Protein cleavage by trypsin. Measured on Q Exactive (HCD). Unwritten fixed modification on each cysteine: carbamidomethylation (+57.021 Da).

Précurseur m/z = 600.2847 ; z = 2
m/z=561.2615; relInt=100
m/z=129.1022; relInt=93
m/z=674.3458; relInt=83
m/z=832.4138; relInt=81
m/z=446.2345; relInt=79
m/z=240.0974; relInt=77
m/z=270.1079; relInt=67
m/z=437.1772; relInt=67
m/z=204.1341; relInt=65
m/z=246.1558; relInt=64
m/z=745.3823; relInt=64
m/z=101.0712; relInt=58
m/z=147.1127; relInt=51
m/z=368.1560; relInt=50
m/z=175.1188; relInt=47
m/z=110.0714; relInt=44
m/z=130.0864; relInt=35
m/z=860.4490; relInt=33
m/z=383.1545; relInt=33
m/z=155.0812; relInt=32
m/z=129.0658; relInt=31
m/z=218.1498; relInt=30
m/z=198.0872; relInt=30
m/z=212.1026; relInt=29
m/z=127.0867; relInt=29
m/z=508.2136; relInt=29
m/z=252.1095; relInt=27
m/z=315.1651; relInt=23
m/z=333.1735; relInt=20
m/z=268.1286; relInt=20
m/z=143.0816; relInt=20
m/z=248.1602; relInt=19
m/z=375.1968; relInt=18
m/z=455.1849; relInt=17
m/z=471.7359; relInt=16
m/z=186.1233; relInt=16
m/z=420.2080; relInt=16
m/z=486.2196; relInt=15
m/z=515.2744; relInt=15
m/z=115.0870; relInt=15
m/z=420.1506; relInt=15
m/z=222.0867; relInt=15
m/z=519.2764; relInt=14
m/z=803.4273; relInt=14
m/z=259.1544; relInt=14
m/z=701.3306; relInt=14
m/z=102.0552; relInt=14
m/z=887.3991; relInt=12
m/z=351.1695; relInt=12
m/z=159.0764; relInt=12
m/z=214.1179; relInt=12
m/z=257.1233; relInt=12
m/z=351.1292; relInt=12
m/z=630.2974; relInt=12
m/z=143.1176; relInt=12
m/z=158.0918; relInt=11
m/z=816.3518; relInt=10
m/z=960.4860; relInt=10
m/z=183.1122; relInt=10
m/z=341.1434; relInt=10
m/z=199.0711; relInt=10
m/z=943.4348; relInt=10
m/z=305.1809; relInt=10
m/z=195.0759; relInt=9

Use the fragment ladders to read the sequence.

Precursor record: m/z 600.2847 | charge 2+ | neutral mass 1198.555 Da.

y series, C-terminal residue first, counted from water plus a proton (19.018):
y1 175.1188: +156.1010 = R
y2 246.1558: +71.0370 = A
y3 375.1968: +129.0410 = E
y4 446.2345: +71.0377 = A
y5 561.2615: +115.0270 = D
y6 674.3458: +113.0843 = L/I
y7 745.3823: +71.0365 = A
y8 832.4138: +87.0315 = S
The last y ion falls 367.15 short of MH+, which corresponds to unidentified residues

In the b series, reading runs from the N-terminus and begins at a proton (1.007):
b? 240.0974: +239.0901 = unidentified residues
b? 368.1560: +128.0586 = Q
b? 455.1849: +87.0289 = S

Result: [gap 239.0901]QSALDAEAR, incomplete where a mass is shown. Leu and Ile weigh the same, so both are written L.

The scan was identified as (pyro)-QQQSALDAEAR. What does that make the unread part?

The gap of 239.0901 is (pyro)-QQ, calculated 239.091.
Its calculated mass is 1198.558 Da, and the precursor gives 1198.555.

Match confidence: firm, 99%
Peak labels:
| m/z | ion |
|---|---|
| 101.07 | immonium Q |
| 102.06 | immonium E |
| 158.09 | y1-NH3 |
| 159.08 | internal SA |
| 175.12 | y1 |
| 212.10 | a2 |
| 222.09 | b2-H2O |
| 240.10 | b2 |
| 246.16 | y2 |
| 257.12 | internal QQ |
| 351.13 | b3-NH3 |
| 368.16 | b3 |
| 375.20 | y3 |
| 437.18 | b4-H2O |
| 446.23 | y4 |
| 455.18 | b4 |
| 471.74 | y9-H2O^2+ |
| 508.21 | b5-H2O |
| 561.26 | y5 |
| 674.35 | y6 |
| 745.38 | y7 |
| 832.41 | y8 |